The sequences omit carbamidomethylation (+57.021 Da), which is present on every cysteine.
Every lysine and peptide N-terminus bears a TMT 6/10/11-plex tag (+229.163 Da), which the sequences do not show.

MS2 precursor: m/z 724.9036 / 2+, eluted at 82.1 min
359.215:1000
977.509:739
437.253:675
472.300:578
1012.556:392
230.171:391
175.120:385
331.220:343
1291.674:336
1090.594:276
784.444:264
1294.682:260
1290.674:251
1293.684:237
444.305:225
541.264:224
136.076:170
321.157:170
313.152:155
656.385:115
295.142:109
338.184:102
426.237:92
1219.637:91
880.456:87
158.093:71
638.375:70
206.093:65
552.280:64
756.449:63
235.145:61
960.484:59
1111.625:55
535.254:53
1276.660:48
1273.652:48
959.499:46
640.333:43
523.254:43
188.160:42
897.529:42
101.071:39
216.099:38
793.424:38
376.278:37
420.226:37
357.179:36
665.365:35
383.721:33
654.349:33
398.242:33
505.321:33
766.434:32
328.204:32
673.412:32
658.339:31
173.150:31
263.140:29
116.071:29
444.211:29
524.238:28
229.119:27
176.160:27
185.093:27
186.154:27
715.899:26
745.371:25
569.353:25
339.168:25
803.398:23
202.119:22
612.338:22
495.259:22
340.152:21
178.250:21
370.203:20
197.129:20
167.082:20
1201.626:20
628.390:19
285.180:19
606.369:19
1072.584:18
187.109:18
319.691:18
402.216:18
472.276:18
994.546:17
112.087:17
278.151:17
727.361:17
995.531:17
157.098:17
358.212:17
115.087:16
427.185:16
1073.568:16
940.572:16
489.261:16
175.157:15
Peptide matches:
* EIPSQIDVYR - 0.99
Mods: only the fixed ones | Calculated monoisotopic mass: 1447.7874 Da | Precursor mass error: +3.6 ppm | Source protein: Rubrerythrin (Dhaf_2304, B8FTA1) | Residues: 84-93 | Species: Desulfitobacterium hafniense | Precursor neutral mass: 1447.793 Da
Assignments: 359.215 = b1, 977.509 = y8, 437.253 = y3, 472.300 = b2, 1012.556 = b7, 230.171 = intact tag, 175.120 = y1, 331.220 = a1, 1090.594 = y9, 784.444 = b5, 444.305 = a2, 541.264 = internal PSQID, 136.076 = imm Y, 321.157 = y2-NH3, 313.152 = internal PSQ, 656.385 = b4, 295.142 = internal PSQ-H2O, 338.184 = y2, 426.237 = internal IPSQ, 880.456 = y7, 158.093 = y1-NH3, 638.375 = b4-H2O, 552.280 = y4, 756.449 = a5, 235.145 = internal VY-CO, 960.484 = y8-NH3, 1111.625 = b8, 535.254 = y4-NH3, 959.499 = y8-H2O, 640.333 = internal PSQIDV, 897.529 = b6, 101.071 = imm Q, 216.099 = internal SQ, 793.424 = y6, 420.226 = y3-NH3, 357.179 = internal QID, 665.365 = y5, 766.434 = b5-H2O, 263.140 = internal VY, 444.211 = internal SQID, 229.119 = internal ID, 185.093 = internal PS, 715.899 = p-H2O^2+, 569.353 = b3, 167.082 = internal PS-H2O, 628.390 = a4, 1072.584 = y9-H2O, 994.546 = b7-H2O, 112.087 = imm R-NH3, 995.531 = b7-NH3, 157.098 = internal PS-CO, 1073.568 = y9-NH3, 489.261 = y8^2+

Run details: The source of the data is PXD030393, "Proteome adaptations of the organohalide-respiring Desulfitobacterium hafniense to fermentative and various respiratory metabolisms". Sample origin: Desulfitobacterium hafniense DCB-2. Experimental condition: strain: DCB-2; material: cells; extract: OFF-Gel peptide fraction; fraction: 01. The sample was digested using trypsin. Fragmentation by HCD; spectra measured on Orbitrap Fusion Lumos.